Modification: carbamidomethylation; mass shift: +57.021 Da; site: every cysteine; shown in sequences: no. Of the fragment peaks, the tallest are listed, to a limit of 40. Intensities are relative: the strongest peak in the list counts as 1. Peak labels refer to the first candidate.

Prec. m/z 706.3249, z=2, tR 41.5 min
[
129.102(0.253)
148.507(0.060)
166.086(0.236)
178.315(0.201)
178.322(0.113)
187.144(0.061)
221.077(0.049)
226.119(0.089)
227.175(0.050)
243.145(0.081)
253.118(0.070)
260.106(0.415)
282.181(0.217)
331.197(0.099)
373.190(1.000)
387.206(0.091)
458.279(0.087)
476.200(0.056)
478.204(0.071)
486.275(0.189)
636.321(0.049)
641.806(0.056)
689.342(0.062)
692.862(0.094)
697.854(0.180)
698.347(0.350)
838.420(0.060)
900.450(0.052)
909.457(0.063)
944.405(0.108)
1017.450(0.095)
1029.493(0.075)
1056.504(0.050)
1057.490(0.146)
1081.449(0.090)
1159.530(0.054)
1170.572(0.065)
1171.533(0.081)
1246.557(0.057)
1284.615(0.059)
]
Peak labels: 166.086 is y1, 253.118 is y2, 1081.449 is y10, 331.197 is b3, 900.450 is b8, 1159.530 is b11, 1246.557 is b12, 1017.450 is y10-CH4SO
Ranked matches:
1. KTTPPM[Oxidation]LDSDGSF - 90%
Elemental formula: C60H94N14O23S | Monoisotopic mass: 1410.6337 Da | Share of listed intensity explained: 14% | Bonds covered: 4 of 12 | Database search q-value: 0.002 | From protein: Immunoglobulin heavy constant gamma 2 (IGHG2, P01859) | Location: 271-283 | Observed mass: 1410.635 Da | Residues the ladder does not order: K1-T3, P4-D8, S9-G11

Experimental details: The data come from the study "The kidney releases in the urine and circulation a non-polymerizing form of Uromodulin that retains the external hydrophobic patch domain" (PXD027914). Species of origin: Homo sapiens. The sample: method: Orbitrap Fusion Lumos, chymotrypsin digest, EThcD. Digested with chymotrypsin. The data were collected using HCD fragmentation.